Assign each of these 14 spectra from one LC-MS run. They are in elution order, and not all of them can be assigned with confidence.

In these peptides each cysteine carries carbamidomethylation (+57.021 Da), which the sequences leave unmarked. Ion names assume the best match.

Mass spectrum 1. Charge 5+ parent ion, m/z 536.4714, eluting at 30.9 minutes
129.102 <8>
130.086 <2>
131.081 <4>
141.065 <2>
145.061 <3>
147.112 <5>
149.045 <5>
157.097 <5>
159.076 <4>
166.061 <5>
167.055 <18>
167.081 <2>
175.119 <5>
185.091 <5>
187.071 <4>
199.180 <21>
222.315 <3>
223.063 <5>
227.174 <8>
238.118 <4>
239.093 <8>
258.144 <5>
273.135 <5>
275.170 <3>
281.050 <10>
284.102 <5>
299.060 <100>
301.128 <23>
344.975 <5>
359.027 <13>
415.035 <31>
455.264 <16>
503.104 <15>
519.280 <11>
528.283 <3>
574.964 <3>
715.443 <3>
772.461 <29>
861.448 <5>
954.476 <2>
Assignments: 129.102 -> y1-H2O | 130.086 -> y1-NH3 | 147.112 -> y1 | 199.180 -> a2 | 227.174 -> b2 | 258.144 -> y2-NH3 | 275.170 -> y2 | 861.448 -> y15 2+ | 954.476 -> y17 2+
Proposed sequence: LLPSAGSGSGEGAGLRPYQTHQTHQK at M+1
Estimated probability: 0.60
Competing matches: something else, 0.40
Neutral mass: 2677.321 Da (M+1 peak)

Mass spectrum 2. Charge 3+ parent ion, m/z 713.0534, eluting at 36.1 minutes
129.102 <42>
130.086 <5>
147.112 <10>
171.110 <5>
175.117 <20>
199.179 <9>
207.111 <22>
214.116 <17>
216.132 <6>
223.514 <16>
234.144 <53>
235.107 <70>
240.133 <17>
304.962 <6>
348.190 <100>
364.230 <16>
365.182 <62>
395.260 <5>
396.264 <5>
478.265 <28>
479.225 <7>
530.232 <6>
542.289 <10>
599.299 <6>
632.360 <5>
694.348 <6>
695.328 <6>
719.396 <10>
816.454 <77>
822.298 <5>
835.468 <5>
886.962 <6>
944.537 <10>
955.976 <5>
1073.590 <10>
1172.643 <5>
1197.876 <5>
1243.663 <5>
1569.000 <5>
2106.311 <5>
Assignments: 175.117 -> y1 | 199.179 -> a2 | 364.230 -> b3 | 530.232 -> HTQY internal | 632.360 -> y6 | 719.396 -> y7 | 816.454 -> y8 | 886.962 -> y16 2+ | 944.537 -> y9 | 1073.590 -> y10 | 1172.643 -> y11 | 1243.663 -> y12
Proposed sequence: LLHTQYHAVEKPSSGLSIR at M+1
Estimated probability: 0.90
Calculated monoisotopic mass: 2135.1487 Da | Share of listed intensity explained: 25% | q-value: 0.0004 | Neutral mass: 2136.138 Da (M+1 peak)

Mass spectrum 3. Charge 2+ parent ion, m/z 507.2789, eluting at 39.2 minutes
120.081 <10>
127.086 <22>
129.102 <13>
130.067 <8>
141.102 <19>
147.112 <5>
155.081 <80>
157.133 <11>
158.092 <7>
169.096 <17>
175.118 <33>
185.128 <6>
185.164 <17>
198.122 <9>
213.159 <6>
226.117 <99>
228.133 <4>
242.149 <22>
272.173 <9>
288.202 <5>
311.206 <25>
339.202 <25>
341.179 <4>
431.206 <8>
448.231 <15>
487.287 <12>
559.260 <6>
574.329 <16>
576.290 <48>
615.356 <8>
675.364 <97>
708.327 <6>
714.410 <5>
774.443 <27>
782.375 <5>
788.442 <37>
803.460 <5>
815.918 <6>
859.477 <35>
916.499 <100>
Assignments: 127.086 -> a2 | 155.081 -> b2 | 157.133 -> AL-CO internal | 158.092 -> y1-NH3 | 175.118 -> y1 | 185.128 -> AL internal | 185.164 -> LV-CO internal | 198.122 -> a3 | 213.159 -> LV internal | 226.117 -> b3 | 228.133 -> VQ internal | 242.149 -> GAL internal | 288.202 -> y2 | 311.206 -> a4 | 339.202 -> b4 | 431.206 -> y3-NH3 | 448.231 -> y3 | 559.260 -> y4-NH3 | 576.290 -> y4 | 675.364 -> y5 | 788.442 -> y6 | 859.477 -> y7 | 916.499 -> y8
Proposed sequence: PGALVQCLR
Estimated probability: 0.99
Calculated monoisotopic mass: 1012.5488 Da | Precursor error: -5.5 ppm | Share of listed intensity explained: 80% | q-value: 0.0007 | Neutral mass: 1012.543 Da

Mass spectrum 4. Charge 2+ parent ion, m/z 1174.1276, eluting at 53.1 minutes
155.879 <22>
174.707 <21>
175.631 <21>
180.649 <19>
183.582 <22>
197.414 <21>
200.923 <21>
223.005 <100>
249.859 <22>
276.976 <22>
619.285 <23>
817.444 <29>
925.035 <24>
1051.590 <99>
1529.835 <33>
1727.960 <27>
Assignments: 619.285 -> b6 | 817.444 -> b8 | 1051.590 -> y10 | 1529.835 -> y14 | 1727.960 -> y16
Proposed sequence: APANHQVVYTTLPAPTTQAPLR at M+1
Estimated probability: 0.60
Competing matches: something else, 0.40
Neutral mass: 2346.241 Da (M+1 peak)

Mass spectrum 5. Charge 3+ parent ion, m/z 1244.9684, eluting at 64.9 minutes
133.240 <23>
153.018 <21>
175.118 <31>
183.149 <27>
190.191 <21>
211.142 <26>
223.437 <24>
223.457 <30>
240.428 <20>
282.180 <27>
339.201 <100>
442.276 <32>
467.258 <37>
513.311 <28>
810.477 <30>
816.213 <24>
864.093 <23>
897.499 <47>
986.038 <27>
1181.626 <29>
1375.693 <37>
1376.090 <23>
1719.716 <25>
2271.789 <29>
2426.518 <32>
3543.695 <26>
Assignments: 175.118 -> y1 | 282.180 -> b3 | 339.201 -> PLQ internal | 442.276 -> y4 | 467.258 -> PLQQ internal | 513.311 -> y5 | 810.477 -> y8 | 897.499 -> y9 | 1181.626 -> y11 | 1375.693 -> y27 2+
Proposed sequence: LAPLQQSATAPALATGCSSGSNPQIQHFSPTVAPAVR at M+2
Estimated probability: 0.60
Competing matches: something else, 0.40
Neutral mass: 3731.883 Da (M+2 peak)

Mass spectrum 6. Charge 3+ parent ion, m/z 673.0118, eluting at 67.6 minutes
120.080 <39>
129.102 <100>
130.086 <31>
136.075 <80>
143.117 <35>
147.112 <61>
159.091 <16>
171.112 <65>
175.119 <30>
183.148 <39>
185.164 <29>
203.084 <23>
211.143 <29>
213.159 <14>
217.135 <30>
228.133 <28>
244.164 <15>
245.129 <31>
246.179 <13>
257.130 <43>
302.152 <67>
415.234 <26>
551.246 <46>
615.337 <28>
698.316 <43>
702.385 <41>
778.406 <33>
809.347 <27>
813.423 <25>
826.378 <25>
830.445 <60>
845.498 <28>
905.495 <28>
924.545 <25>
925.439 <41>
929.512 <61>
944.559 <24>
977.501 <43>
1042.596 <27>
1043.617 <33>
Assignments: 120.080 -> immonium F | 129.102 -> y1-H2O | 130.086 -> y1-NH3 | 136.075 -> immonium Y | 147.112 -> y1 | 211.143 -> b2-NH3 | 551.246 -> y5 | 615.337 -> b6 | 698.316 -> y6 | 778.406 -> b7 | 809.347 -> y7-NH3 | 826.378 -> y7 | 925.439 -> y8 | 977.501 -> b9
Proposed sequence: KVTQSAYAQIVQFGMSEK at M+2
Estimated probability: 0.90
Calculated monoisotopic mass: 2014.0194 Da | Share of listed intensity explained: 42% | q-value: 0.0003 | Neutral mass: 2016.014 Da (M+2 peak)

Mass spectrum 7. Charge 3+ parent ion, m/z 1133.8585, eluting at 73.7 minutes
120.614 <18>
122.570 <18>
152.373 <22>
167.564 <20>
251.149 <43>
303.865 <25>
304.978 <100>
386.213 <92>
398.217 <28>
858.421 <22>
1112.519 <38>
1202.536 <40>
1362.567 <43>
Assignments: 386.213 -> y3 | 858.421 -> y7 | 1112.519 -> b11 | 1202.536 -> y10 | 1362.567 -> y11
Proposed sequence: AGMAAHFQQLGPPALGSTSNVCPSCPMMLPNR at M+2
Estimated probability: 0.60
Competing matches: something else, 0.40
Neutral mass: 3398.554 Da (M+2 peak)

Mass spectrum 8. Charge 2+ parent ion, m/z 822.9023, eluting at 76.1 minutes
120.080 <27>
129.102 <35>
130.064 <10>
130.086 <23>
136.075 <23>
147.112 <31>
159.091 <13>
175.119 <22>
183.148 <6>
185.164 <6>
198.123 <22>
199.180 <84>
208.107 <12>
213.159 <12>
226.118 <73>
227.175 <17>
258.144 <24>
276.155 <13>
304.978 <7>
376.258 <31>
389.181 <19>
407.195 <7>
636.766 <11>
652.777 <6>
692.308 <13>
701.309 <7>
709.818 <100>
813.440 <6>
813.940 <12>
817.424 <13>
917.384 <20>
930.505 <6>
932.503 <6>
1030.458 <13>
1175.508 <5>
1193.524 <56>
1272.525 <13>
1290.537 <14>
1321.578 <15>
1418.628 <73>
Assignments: no assignments
Proposed sequence: none found
Neutral mass: 1643.790 Da

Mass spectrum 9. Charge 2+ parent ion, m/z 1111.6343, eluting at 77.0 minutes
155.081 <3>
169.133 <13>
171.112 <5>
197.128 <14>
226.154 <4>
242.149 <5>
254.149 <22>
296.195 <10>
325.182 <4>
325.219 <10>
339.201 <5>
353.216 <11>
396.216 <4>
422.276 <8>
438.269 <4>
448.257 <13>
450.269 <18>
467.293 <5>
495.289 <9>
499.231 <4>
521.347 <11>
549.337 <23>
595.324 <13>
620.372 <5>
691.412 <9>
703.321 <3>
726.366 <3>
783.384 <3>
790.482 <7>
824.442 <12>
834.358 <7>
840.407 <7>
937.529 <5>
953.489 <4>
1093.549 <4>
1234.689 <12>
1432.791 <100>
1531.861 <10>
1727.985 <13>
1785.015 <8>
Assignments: 155.081 -> GP internal | 169.133 -> PV-CO internal | 171.112 -> b2 | 197.128 -> PV internal | 242.149 -> b3 | 254.149 -> PVG internal | 296.195 -> PVV internal | 339.201 -> b4 | 353.216 -> VGPV internal | 438.269 -> b5 | 450.269 -> PVGPV internal | 467.293 -> a6 | 495.289 -> b6 | 549.337 -> PVGPVV internal | 691.412 -> b8 | 790.482 -> b9 | 824.442 -> y8 | 937.529 -> y9 | 1234.689 -> y12 | 1432.791 -> y14 | 1531.861 -> y15 | 1727.985 -> y17 | 1785.015 -> y18
Proposed sequence: VAAPVGPVVPTPTVLPMGAPVPR
Estimated probability: 0.90
Calculated monoisotopic mass: 2221.2657 Da | Precursor error: -5.2 ppm | Share of listed intensity explained: 75% | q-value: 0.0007 | Neutral mass: 2221.254 Da

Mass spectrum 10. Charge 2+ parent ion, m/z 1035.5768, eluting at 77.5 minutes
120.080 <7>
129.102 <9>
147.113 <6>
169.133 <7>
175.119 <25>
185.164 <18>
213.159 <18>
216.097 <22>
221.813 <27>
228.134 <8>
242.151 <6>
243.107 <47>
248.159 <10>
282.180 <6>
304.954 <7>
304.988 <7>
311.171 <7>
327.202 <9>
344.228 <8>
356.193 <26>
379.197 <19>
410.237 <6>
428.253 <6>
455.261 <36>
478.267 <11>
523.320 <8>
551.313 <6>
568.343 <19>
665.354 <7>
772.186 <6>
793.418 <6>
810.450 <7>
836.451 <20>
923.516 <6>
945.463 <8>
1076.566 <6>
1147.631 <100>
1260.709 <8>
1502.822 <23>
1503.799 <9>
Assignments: 129.102 -> y1-H2O | 147.113 -> y1 | 185.164 -> a2 | 213.159 -> b2 | 228.134 -> LN internal | 242.151 -> QI internal | 243.107 -> NQ internal | 248.159 -> y2 | 327.202 -> b3 | 356.193 -> LNQ internal | 379.197 -> y3 | 455.261 -> b4 | 478.267 -> y4 | 551.313 -> b5-NH3 | 568.343 -> b5 | 665.354 -> b6-NH3 | 793.418 -> b7-NH3 | 810.450 -> b7 | 836.451 -> y8 | 923.516 -> b8 | 1147.631 -> y11 | 1260.709 -> y12 | 1502.822 -> y14
Proposed sequence: VLNQINQLPTLGSTIVMTK
Estimated probability: 0.99
Calculated monoisotopic mass: 2069.1555 Da | Precursor error: -7.9 ppm | Share of listed intensity explained: 71% | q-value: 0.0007 | Neutral mass: 2069.139 Da | Specificity: one end was not made by the enzyme

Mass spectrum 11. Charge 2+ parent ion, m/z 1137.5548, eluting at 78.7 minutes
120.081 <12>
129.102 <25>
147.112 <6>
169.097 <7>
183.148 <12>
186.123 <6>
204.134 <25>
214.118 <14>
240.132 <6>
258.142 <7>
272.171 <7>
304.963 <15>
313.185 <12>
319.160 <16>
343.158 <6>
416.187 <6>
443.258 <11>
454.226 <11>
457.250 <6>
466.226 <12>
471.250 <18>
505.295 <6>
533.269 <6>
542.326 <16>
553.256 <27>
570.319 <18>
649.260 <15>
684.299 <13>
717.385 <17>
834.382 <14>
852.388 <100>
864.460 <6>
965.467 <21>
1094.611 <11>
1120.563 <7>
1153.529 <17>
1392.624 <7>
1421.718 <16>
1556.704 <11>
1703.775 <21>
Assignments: 120.081 -> immonium F | 129.102 -> y1-H2O | 147.112 -> y1 | 169.097 -> PA internal | 186.123 -> y2-H2O | 204.134 -> y2 | 214.118 -> NV internal | 240.132 -> b2-H2O | 258.142 -> b2 | 313.185 -> NVV internal | 319.160 -> y3 | 343.158 -> ENV internal | 443.258 -> a4 | 454.226 -> b4-NH3 | 466.226 -> y4 | 471.250 -> b4 | 542.326 -> a5 | 553.256 -> y5 | 570.319 -> b5 | 649.260 -> PAMSFD internal | 684.299 -> y6 | 717.385 -> b6 | 834.382 -> y8-H2O | 852.388 -> y8 | 864.460 -> b7 | 965.467 -> y9 | 1120.563 -> b9 | 1153.529 -> y11 | 1392.624 -> y13-NH3 | 1421.718 -> b12 | 1556.704 -> y14 | 1703.775 -> y15
Proposed sequence: KENVVFFQQGMLPAMSFDGK at M+1
Estimated probability: 0.99
Calculated monoisotopic mass: 2272.1020 Da | Share of listed intensity explained: 88% | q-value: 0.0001 | Neutral mass: 2273.095 Da (M+1 peak)

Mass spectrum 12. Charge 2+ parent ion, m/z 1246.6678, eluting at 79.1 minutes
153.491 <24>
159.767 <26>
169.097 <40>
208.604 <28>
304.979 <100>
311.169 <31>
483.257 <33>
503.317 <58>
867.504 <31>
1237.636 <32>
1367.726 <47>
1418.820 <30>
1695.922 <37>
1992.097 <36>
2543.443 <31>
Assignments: 169.097 -> b2 | 311.169 -> PVN internal | 483.257 -> b5 | 503.317 -> y5 | 867.504 -> y8 | 1695.922 -> y15
Proposed sequence: APVNTAELTNLLMQQNHIGSVIK at M+1
Estimated probability: 0.90
Calculated monoisotopic mass: 2490.3264 Da | Share of listed intensity explained: 39% | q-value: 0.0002 | Neutral mass: 2491.321 Da (M+1 peak)

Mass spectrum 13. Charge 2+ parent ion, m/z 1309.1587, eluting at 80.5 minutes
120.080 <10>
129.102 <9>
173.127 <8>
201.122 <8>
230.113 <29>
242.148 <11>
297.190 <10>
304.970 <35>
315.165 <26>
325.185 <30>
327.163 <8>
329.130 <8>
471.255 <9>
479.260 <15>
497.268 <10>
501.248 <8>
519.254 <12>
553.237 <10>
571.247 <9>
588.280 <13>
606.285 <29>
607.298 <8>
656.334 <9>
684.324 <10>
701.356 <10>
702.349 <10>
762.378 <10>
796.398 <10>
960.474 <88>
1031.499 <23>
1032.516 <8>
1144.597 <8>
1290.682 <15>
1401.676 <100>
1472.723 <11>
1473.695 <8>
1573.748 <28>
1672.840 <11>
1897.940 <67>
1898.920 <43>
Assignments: 120.080 -> immonium F | 129.102 -> y1-H2O | 173.127 -> a2 | 201.122 -> b2 | 315.165 -> b3 | 325.185 -> PGAV internal | 327.163 -> APTG internal | 497.268 -> PGAVTA internal | 501.248 -> b5-H2O | 519.254 -> b5 | 588.280 -> b6-H2O | 606.285 -> b6 | 702.349 -> b7-NH3 | 762.378 -> y7 | 960.474 -> y9 | 1031.499 -> y10 | 1144.597 -> b12 | 1401.676 -> y13 | 1472.723 -> b15 | 1573.748 -> y15 | 1672.840 -> y16 | 1897.940 -> y19
Proposed sequence: SLNFGSLPGAVTAPCLAPTGVSWADK at M+1
Estimated probability: 0.99
Calculated monoisotopic mass: 2615.3054 Da | Share of listed intensity explained: 67% | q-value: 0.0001 | Neutral mass: 2616.303 Da (M+1 peak)

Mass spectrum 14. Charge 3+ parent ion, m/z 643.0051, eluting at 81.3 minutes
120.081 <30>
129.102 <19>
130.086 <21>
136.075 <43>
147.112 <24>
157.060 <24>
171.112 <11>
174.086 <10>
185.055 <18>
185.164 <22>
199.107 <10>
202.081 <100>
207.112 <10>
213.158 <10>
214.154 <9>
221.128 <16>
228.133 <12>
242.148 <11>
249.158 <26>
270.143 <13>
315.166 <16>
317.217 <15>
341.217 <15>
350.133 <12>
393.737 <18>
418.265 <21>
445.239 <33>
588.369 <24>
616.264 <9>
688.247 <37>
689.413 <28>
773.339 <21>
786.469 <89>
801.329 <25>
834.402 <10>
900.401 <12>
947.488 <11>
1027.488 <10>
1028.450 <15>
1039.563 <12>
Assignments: 129.102 -> y1-H2O | 130.086 -> y1-NH3 | 136.075 -> immonium Y | 147.112 -> y1 | 171.112 -> GL internal | 174.086 -> a2 | 185.055 -> b2-NH3 | 185.164 -> IV-CO internal | 199.107 -> PT internal | 202.081 -> b2 | 213.158 -> IV internal | 214.154 -> QL-CO internal | 228.133 -> NL internal | 242.148 -> QL internal | 315.166 -> b3 | 317.217 -> y3 | 341.217 -> IVQ internal | 393.737 -> y8 2+ | 418.265 -> y4 | 588.369 -> y6 | 688.247 -> b6 | 689.413 -> y7 | 773.339 -> a7 | 786.469 -> y8 | 801.329 -> b7 | 900.401 -> b8 | 1028.450 -> b9
Proposed sequence: SNLAYDIVQLPTGLTGIK with an aluminium ion in place of three protons (+23.958 Da); the site is not settled
Estimated probability: 0.90
Neutral mass: 1925.993 Da

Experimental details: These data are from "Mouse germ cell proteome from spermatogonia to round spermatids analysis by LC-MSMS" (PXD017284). The sample was prepared from Mus musculus. Sample details: material: male germ cells; fraction: fraction 5. Protease for the digest: trypsin. How were the spectra acquired? On Q Exactive HF, using HCD.